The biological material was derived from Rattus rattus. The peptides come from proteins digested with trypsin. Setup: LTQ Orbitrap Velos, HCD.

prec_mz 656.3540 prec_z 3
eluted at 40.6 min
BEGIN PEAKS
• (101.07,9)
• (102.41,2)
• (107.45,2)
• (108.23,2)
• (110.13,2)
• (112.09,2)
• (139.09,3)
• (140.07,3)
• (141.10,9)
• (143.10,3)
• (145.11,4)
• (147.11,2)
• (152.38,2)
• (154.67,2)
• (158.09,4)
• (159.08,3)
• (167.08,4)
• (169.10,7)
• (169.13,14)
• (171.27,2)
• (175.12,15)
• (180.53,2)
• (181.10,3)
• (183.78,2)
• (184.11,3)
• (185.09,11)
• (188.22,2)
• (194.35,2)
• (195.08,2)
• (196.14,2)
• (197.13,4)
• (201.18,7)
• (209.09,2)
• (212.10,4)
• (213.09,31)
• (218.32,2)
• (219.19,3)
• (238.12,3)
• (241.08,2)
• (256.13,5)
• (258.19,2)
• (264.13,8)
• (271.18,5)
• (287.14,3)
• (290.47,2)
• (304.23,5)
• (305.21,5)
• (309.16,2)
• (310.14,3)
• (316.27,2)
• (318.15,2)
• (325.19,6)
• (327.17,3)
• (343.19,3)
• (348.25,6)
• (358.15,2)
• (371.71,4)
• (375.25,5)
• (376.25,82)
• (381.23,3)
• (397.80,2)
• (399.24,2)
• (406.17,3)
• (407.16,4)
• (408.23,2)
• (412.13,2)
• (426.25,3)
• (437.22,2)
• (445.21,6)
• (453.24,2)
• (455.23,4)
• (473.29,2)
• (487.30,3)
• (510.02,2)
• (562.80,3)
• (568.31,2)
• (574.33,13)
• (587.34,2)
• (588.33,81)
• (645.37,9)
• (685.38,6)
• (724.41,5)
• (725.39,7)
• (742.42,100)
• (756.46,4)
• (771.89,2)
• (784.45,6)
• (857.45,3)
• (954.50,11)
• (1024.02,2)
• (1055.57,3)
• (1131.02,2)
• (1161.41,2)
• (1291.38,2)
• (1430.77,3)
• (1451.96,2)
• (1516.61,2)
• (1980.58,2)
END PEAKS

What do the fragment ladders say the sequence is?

The precursor's neutral mass is 1966.040 Da, given m/z 656.3540 and charge 3+.

Starting from water plus a proton (19.018), the y series reads from the C-terminus:
y1 175.12: +156.10 = R
y(n) 487.30: +312.18 = a stretch that the mass alone does not identify
y(n) 574.33: +87.03 = S
y(n) 645.37: +71.04 = A
y(n) 742.42: +97.05 = P
y(n) 857.45: +115.03 = D
y(n) 954.50: +97.05 = P
Step from the last y ion to MH+: 1012.55 = a stretch that the mass alone does not identify

The b ions, taken from the N-terminus, build up from a proton (1.007):
b1 376.25: +375.24 = A with the terminal +304.21
b2 473.29: +97.04 = P
b3 588.33: +115.04 = D
b4 685.38: +97.05 = P
b5 784.45: +99.07 = V

b 784.45 plus y 954.50 differs from the neutral mass plus two protons by 229.10 = possibly Q + T

Combined: (itraq8)-APDPV[229.10 Da]PDPAS[312.18 Da]R. These steps give only the mass of each gap.

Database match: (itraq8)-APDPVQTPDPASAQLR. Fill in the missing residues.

229.10 Da is QT, whose residues add up to 229.106.
312.18 Da is AQL, whose residues add up to 312.180.
Calculated mass 1966.043 Da; observed 1966.040 Da.

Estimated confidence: 0.99
Assignments:
175.12  y1
487.30  y4
574.33  y5
645.37  y6
742.42  y7
371.71  y7^2+
857.45  y8
954.50  y9
1055.57  y10
376.25  b1
473.29  b2
588.33  b3
685.38  b4
784.45  b5
158.09  y1-NH3
271.18  y2-NH3
399.24  y3-NH3
724.41  y7-H2O
725.39  y7-NH3
348.25  a1
756.46  a5
141.10  internal PA-CO
159.08  internal AS
169.10  internal PA
169.13  internal PV-CO
185.09  internal PD-CO
197.13  internal PV
213.09  internal PD
238.12  internal PAS-H2O
256.13  internal PAS
287.14  internal SAQ
309.16  internal QTP-H2O
310.14  internal PDP
325.19  internal PVQ
327.17  internal QTP
455.23  internal PASAQ
568.31  internal PASAQL
101.07  immonium Q
112.09  immonium R-NH3
305.21  cleaved tag